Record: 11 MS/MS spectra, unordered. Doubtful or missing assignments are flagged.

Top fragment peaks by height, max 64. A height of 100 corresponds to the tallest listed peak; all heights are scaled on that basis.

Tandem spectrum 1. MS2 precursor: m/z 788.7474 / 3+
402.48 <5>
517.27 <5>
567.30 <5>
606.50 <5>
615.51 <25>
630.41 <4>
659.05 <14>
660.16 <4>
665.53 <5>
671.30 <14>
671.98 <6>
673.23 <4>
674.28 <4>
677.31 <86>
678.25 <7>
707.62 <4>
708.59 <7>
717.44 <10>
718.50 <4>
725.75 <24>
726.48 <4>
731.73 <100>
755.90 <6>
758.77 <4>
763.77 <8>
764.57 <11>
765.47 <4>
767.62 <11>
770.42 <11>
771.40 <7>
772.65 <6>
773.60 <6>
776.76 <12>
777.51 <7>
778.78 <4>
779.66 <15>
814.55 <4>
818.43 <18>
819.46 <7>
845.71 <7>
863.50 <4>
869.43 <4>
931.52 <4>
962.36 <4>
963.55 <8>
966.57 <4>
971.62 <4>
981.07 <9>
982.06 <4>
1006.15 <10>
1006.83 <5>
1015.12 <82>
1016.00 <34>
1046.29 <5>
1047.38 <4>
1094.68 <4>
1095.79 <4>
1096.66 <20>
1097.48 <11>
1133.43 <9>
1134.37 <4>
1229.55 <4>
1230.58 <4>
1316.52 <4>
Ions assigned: 731.73 is y19+++, 677.31 is y18+++, 1015.12 is y18++, 615.51 is y11++, 1096.66 is y19++, 818.43 is y7, 659.05 is y12++, 776.76 is y14++, 764.57 is y20+++ or b14-NH3++, 717.44 is y6, 1006.15 is y18-H2O++, 1133.43 is b10, 981.07 is b18++, 763.77 is b14-H2O++, 845.71 is y15++, 708.59 is y13++, 819.46 is y7 M+1, 517.27 is y4, 1229.55 is y11, 1094.68 is b20++, 966.57 is y17++, 718.50 is y6 M+1, 931.52 is y8, 630.41 is y5, 1134.37 is b10 M+1
Assignment: AVYPNQHHVSPNSLTSLDVKR isolated at M+2, 98%

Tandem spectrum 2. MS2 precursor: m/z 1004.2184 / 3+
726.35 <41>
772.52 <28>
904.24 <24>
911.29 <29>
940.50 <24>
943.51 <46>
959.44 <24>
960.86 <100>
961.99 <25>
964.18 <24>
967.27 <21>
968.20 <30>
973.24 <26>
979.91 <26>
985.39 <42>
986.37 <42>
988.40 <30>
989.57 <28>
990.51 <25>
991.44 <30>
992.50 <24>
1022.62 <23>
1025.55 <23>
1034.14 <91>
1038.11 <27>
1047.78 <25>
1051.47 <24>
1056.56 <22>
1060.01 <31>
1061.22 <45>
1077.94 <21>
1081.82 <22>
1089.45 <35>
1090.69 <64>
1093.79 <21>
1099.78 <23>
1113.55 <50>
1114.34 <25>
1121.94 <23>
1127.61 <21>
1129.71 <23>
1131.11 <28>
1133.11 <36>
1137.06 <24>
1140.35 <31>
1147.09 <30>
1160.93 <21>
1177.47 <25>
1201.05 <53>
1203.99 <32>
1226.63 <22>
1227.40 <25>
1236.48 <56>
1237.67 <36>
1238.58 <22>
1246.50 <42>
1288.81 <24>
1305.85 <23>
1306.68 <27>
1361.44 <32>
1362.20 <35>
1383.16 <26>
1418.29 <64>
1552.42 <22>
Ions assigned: 1034.14 is y20++, 1418.29 is b28++, 1090.69 is y21++, 1113.55 is y10, 943.51 is b9, 1246.50 is b25++, 985.39 is y19++, 1362.20 is b27++, 1140.35 is y22++, 1147.09 is b23++, 1022.62 is b10-H2O, 1226.63 is y11, 1127.61 is b11
Assignment: AFAQALEVIPSTLAENAGLNPIATVTELR isolated at M+1, 80%; else something unlisted, 20%

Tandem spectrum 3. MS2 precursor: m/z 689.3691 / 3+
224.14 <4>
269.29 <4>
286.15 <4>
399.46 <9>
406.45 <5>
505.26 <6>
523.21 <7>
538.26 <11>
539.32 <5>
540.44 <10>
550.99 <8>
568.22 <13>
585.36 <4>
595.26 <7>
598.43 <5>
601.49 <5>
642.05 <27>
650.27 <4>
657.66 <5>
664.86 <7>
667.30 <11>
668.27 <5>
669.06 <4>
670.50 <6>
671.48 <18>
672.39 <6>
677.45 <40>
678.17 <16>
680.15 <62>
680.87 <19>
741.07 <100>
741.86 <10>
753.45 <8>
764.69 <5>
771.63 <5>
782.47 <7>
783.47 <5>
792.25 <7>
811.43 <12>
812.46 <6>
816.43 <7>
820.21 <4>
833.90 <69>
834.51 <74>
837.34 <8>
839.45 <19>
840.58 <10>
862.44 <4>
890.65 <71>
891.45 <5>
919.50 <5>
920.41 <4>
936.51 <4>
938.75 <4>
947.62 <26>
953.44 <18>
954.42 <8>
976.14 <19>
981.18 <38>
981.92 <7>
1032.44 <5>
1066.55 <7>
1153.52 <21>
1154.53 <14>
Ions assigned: 741.07 is y12++, 890.65 is y14++, 833.90 is y13++, 642.05 is y10++, 947.62 is y15++, 976.14 is y16++, 568.22 is b5-NH3 or y4-H2O, 811.43 is y6, 667.30 is b6-NH3 or b12-H2O++, 399.46 is y9+++ or b4, 812.46 is y6 M+1, 598.43 is y9++, 585.36 is b5, 286.15 is b3
Assignment: NGNLWVVSDRLPQYIYK isolated at M+1, 99%

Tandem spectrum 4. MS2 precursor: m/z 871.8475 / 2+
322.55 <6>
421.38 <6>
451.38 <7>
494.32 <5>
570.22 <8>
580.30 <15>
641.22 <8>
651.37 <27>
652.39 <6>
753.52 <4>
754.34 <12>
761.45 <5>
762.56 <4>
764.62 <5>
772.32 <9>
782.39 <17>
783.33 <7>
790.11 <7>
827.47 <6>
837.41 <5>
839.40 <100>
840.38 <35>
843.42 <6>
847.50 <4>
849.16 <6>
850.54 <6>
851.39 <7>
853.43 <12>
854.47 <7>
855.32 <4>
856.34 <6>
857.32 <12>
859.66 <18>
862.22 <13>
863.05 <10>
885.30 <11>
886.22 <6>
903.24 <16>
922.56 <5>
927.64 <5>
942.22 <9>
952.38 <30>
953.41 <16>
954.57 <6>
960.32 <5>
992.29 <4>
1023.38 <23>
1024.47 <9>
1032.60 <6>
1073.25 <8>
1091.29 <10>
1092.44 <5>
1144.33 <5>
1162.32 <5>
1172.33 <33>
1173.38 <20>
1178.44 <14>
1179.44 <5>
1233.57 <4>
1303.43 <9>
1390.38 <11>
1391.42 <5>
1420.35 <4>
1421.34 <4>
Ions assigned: 839.40 is y7, 840.38 is y7 M+1, 1172.33 is y10, 952.38 is y8, 651.37 is y5, 1023.38 is y9, 1173.38 is y10 M+1, 782.39 is y6, 953.41 is y8 M+1, 903.24 is b8, 580.30 is y4, 862.22 is p-H2O++, 1390.38 is y12, 885.30 is b8-H2O, 1091.29 is b10, 1024.47 is y9 M+1, 942.22 is b9-H2O, 1303.43 is y11, 772.32 is b7-H2O, 570.22 is b5, 1073.25 is b10-H2O, 790.11 is b7, 783.33 is y6 M+1, 886.22 is b8-H2O M+1, 1391.42 is y12 M+1, 1162.32 is b11, 1092.44 is b10 M+1, 960.32 is b9, 761.45 is y13++, 1144.33 is b11-H2O, 1420.35 is b13, 1421.34 is b13 M+1
Assignment: YGMSMC[+45.9877]ALGMAEEFR isolated at M+1, 99%

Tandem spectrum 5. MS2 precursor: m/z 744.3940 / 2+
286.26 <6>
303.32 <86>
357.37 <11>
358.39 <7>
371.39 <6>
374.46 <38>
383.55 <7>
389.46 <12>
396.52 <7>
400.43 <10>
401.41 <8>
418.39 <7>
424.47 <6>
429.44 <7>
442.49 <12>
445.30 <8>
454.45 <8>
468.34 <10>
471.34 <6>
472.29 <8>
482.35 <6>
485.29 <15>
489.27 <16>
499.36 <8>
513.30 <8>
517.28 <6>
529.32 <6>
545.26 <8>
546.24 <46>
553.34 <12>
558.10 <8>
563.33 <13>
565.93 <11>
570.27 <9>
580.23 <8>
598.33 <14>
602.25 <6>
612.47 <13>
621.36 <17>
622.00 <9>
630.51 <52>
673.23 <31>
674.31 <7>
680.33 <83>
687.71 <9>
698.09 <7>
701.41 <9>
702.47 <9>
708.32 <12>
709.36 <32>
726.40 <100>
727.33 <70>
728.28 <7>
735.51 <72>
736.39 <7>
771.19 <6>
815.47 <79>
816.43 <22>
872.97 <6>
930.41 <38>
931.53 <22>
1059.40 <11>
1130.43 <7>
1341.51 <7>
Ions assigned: 815.47 is y8, 735.51 is p-H2O++, 630.51 is y6 or y12++, 930.41 is y9, 673.23 is b6, 816.43 is y8 M+1, 931.53 is y9 M+1, 621.36 is y12-H2O++, 612.47 is y6-H2O, 389.46 is y4, 565.93 is y11++, 1059.40 is y10, 687.71 is y13++, 701.41 is y7, 558.10 is b5, 499.36 is y5-H2O, 1341.51 is b13, 1130.43 is y11, 674.31 is b6 M+1, 517.28 is y5
Assignment: LDEAEN[+0.9840]NALKGGKK, 95%

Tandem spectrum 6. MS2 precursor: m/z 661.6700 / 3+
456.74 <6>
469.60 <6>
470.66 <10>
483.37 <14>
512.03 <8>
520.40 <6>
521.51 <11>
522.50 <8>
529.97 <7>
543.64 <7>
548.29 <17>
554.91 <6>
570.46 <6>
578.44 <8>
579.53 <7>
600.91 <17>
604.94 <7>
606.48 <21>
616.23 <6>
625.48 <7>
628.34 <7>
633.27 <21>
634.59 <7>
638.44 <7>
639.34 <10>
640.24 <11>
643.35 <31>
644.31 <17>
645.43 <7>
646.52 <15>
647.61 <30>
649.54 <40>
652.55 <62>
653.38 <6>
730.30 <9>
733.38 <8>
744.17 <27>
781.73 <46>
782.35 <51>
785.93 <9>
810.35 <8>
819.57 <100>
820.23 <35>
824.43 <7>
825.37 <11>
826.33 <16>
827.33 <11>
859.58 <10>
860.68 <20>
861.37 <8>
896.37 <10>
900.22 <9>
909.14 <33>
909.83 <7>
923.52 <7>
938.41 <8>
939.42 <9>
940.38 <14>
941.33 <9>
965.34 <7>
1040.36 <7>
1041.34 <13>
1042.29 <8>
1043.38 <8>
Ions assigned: no ion series assigned
Assignment: no confident match

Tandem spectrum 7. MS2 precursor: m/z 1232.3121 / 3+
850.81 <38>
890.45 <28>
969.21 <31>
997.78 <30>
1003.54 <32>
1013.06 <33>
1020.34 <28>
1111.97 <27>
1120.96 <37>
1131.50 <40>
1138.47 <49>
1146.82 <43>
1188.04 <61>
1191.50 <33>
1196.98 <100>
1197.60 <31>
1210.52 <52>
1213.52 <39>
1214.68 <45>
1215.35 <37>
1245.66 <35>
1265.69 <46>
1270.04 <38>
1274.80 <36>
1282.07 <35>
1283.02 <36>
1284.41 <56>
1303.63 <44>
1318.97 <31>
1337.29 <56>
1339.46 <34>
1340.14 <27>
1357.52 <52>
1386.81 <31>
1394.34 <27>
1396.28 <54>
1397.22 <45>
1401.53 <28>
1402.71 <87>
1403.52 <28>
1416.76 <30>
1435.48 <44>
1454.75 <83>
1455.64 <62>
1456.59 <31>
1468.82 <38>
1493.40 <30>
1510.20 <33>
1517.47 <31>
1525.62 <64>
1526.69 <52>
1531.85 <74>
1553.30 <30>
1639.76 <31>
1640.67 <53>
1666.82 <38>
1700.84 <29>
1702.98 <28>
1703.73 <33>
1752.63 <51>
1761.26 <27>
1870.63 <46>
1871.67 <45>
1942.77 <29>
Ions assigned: 1196.98 is y22++, 1402.71 is b27++, 1454.75 is y12, 1525.62 is y13, 1455.64 is y12 M+1, 1640.67 is y30++, 1357.52 is y11, 1526.69 is y13 M+1, 1752.63 is y15, 1870.63 is b18, 1871.67 is b18 M+1, 1146.82 is y21++, 1131.50 is y9, 1120.96 is b22++, 1282.07 is b25++ or y24++, 1510.20 is y28++, 1003.54 is y8, 1639.76 is y14, 969.21 is y17++, 1517.47 is b29++, 997.78 is y18++, 1700.84 is b16, 1702.98 is b32++, 1401.53 is b13, 890.45 is y7, 1111.97 is b22-H2O++ or b22-NH3++
Assignment: QALTC[+45.9877]INNIDGLVNNAGIALNAPLLQITEEQIDR isolated at M+1, 55%; else QALTC[+45.9877]IN[+0.9840]NIDGLVNNAGIALNAPLLQITEEQIDR, 10%; else QALTC[+45.9877]INN[+0.9840]IDGLVNNAGIALNAPLLQITEEQIDR, 10%; else QALTC[+45.9877]INNIDGLVNN[+0.9840]AGIALNAPLLQITEEQIDR, 5%; else something unlisted, 20%

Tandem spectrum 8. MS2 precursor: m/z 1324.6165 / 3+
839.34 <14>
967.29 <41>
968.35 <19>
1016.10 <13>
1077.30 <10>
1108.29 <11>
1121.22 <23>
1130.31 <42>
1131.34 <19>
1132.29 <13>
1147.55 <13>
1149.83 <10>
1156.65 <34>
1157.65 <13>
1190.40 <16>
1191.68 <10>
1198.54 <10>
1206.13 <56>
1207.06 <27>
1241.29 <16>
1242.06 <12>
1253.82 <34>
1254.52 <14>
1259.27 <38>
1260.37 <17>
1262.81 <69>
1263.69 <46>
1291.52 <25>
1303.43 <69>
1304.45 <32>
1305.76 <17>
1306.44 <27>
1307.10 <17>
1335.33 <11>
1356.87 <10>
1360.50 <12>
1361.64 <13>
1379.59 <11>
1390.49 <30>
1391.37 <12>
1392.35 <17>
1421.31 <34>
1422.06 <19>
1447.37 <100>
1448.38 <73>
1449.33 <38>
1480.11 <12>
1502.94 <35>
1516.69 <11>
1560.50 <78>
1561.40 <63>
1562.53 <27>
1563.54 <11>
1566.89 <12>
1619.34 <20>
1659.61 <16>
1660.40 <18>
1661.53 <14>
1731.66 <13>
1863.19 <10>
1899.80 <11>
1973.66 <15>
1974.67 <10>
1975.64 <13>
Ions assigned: 1447.37 is y13, 1560.50 is y14, 1448.38 is y13 M+1, 1262.81 is b24++, 1303.43 is b11, 1561.40 is y14 M+1, 1206.13 is b23++, 1130.31 is y10, 967.29 is y9, 1259.27 is y11, 1502.94 is b28++, 1421.31 is b27++, 1156.65 is b22++, 1304.45 is b11 M+1, 1390.49 is y12, 1306.44 is y25++, 1291.52 is b25++, 1121.22 is b21++, 1619.34 is y31++, 968.35 is y9 M+1, 1131.34 is y10 M+1, 1260.37 is y11 M+1, 1659.61 is y15, 1241.29 is y11-H2O, 1190.40 is b10, 1973.66 is y18, 839.34 is y7, 1361.64 is b12 M+1, 1147.55 is b22-H2O++, 1391.37 is y12 M+1, 1360.50 is b12, 1566.89 is b30++, 1516.69 is y29++, 1077.30 is b9, 1974.67 is y18 M+1, 1356.87 is b26++, 1863.19 is b35++
Assignment: YTDKLLGC[+45.9877]HIIGPGAGELINEAVLGMEYGASC[+45.9877]EDIAR isolated at M+1, 80%; else something unlisted, 20%

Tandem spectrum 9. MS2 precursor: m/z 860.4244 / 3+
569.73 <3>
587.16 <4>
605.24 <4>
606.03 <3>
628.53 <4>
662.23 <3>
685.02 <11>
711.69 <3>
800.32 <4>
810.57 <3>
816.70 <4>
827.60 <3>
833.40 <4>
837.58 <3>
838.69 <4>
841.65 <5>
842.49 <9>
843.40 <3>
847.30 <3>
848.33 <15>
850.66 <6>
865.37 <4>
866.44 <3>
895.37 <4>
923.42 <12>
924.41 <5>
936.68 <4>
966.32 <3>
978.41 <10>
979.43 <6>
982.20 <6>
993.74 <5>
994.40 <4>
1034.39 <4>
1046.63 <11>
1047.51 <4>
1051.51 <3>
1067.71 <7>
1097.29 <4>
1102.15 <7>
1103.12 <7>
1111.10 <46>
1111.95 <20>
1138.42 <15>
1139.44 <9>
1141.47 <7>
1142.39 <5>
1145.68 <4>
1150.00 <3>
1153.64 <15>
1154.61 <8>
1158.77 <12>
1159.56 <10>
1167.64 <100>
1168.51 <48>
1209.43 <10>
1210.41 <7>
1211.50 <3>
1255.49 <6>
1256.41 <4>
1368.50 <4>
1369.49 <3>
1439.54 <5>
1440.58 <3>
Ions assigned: 1167.64 is b20++, 1111.10 is b19++, 1138.42 is y10, 1158.77 is b20-H2O++, 923.42 is y8, 685.02 is b11++, 1046.63 is b18++, 978.41 is b8, 1209.43 is y11, 1139.44 is y10 M+1, 1141.47 is b9, 1210.41 is y11 M+1, 979.43 is b8 M+1, 1255.49 is b10, 924.41 is y8 M+1, 1142.39 is b9 M+1, 800.32 is y14++, 865.37 is b7, 1256.41 is b10 M+1, 1034.39 is y9-NH3, 605.24 is y11++, 1051.51 is y9, 569.73 is y10++
Assignment: LREYSSELYNLASQGNHEEIPK isolated at M+2, 99%

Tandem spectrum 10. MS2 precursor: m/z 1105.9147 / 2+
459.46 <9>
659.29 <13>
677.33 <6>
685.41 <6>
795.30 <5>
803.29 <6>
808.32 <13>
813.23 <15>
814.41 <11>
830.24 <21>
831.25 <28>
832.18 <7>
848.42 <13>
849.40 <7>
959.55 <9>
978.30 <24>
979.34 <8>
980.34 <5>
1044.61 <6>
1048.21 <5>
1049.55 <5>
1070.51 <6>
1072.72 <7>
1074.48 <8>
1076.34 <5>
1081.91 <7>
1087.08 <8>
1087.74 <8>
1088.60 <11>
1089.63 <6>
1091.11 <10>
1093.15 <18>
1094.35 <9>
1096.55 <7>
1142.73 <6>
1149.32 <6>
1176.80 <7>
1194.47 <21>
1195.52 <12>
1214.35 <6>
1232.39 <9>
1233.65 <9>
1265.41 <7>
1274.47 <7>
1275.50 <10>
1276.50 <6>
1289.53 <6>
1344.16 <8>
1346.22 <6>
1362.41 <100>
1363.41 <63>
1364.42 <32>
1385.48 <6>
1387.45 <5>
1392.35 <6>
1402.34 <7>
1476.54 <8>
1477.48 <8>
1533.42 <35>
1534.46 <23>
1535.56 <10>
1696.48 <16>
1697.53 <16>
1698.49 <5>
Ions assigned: 1362.41 is y12, 1363.41 is y12 M+1, 1533.42 is y14, 831.25 is b8-NH3, 978.30 is y8, 830.24 is b8-H2O, 1194.47 is y10, 1093.15 is y9, 1696.48 is y15, 1697.53 is y15 M+1, 848.42 is b8, 808.32 is y6, 659.29 is y5, 1195.52 is y10 M+1, 1232.39 is b12, 979.34 is y8 M+1, 1476.54 is y13, 1477.48 is y13 M+1, 832.18 is b8-NH3 M+1, 1096.55 is p-H2O++, 1265.41 is y11, 849.40 is b8 M+1, 1402.34 is b14, 677.33 is b6, 1385.48 is b14-NH3, 1289.53 is b13, 1214.35 is b12-H2O, 1076.34 is y9-NH3
Assignment: SGC[+45.9877]GYYGNPATDGLC[+45.9877]SLC[+45.9877]YK isolated at M+1, 99%

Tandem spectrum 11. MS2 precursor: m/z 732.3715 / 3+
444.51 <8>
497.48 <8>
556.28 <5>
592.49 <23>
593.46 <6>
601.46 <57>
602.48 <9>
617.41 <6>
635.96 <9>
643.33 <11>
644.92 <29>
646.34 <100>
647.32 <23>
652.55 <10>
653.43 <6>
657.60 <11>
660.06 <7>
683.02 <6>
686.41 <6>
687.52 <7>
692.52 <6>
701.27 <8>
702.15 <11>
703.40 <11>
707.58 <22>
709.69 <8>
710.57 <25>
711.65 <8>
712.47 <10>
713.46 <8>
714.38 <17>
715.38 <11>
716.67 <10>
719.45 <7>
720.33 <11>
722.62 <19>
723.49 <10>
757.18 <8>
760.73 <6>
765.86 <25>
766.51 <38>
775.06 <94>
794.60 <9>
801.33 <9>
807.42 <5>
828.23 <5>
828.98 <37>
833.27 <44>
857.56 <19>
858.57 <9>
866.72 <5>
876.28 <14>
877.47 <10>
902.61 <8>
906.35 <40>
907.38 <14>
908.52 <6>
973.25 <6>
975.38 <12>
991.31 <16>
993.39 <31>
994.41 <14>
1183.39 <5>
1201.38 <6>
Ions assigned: 646.34 is y6, 775.06 is b14++, 601.46 is y11++, 906.35 is b8, 993.39 is b9, 644.92 is y12++, 765.86 is b14-H2O++, 710.57 is b13++, 647.32 is y6 M+1, 991.31 is y9, 876.28 is y8, 994.41 is b9 M+1, 907.38 is b8 M+1, 975.38 is b9-H2O, 877.47 is y8 M+1, 801.33 is y15++, 701.27 is b13-H2O++, 757.18 is y7-H2O, 1201.38 is y11, 973.25 is y9-H2O, 807.42 is b7
Assignment: TIIHEVNVSPIDTEPASSER isolated at M+1, 99%

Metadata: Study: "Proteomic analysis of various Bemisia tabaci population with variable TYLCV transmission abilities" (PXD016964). The material is from Bemisia tabaci. Whole-body proteomes of nine laboratory-reared whitefly populations from two cryptic species (MEAM1 and MED) differing in their ability to transmit Tomato yellow leaf curl virus were compared. The aim was to find insect and bacterial symbiont proteins associated with efficient virus transmission, with three biological and three technical replicates per population. Experimental condition: material: whole adult insects; medium: cotton seedlings. The digesting enzyme was trypsin. The instrument was LTQ Orbitrap Velos. Fragment tolerance: 0.5 m/z.